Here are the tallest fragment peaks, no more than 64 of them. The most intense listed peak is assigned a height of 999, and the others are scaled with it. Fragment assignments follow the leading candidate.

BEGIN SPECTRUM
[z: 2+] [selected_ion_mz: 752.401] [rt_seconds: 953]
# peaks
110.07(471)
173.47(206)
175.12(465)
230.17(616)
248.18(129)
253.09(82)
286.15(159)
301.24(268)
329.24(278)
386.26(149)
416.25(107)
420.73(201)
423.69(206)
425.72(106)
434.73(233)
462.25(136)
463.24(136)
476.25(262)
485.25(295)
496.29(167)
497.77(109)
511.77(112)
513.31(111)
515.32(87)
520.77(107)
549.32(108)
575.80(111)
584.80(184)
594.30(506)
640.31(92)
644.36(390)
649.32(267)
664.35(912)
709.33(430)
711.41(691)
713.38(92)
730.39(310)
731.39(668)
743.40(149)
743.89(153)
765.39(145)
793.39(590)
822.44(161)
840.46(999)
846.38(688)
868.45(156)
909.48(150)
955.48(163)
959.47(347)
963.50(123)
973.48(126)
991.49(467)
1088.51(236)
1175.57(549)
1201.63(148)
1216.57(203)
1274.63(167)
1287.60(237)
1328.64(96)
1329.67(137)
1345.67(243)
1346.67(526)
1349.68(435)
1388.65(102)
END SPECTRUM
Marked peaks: 175.12 y1 +R; 513.31 y4 +PIQ; 711.41 y6 +PT; 840.46 y7 +E; 420.73 y7(2+); 955.48 y8 +D; 1175.57 y10 +GY; 329.24 b1 +(+229.16)-V; 386.26 b2 +G; 549.32 b3 +Y; 664.35 b4 +D; 793.39 b5 +E; 991.49 b7 +PT; 1201.63 b9 +PI; 286.15 y2-NH3; 496.29 y4-NH3; 822.44 y7-H2O; 973.48 b7-H2O; 301.24 a1; 765.39 a5; 963.50 a7; 743.40 prec-H2O(2+); 743.89 prec-NH3(2+); 230.17 tag ion
Match: (+229.16)-VGYDEPTPIQR
P(correct): 99%
Modified residues: a TMT 6/10/11-plex tag on the N-terminus
Formula: C64[13C]4H107N16[15N]O21
Theoretical neutral mass: 1502.7932 Da
Intensity explained: 45%
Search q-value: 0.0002
From protein: RNA helicase (CTHT_0054430, G0SBQ7)
Position in protein: 294-304
Stretches of unproven order: P6-T7, P8-I9
Likely also present: (+229.16)-WVESHTAQEIHDANYAR (3+, m/z 752.70): 515.32 b2; 594.30 y5; 644.36 b3; 709.33 y6; 731.39 b4; 846.38 y7; 868.45 b5; 959.47 y8; 1088.51 y9; 1216.57 y10; 1287.60 y11; 1388.65 y12

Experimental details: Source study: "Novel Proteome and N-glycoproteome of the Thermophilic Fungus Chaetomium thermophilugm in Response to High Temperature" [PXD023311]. Organism of origin: Thermochaetoides thermophila. Recorded for this sample: strain: CGMCC 3.17990; material: mycelium; medium: CCM medium; time: 3 days growth; temperature: 30, 50 and 55 °C mixed in one TMT set; fraction: 9. The enzyme used for digestion was trypsin. The instrument was Q Exactive Plus, and the fragmentation method was HCD.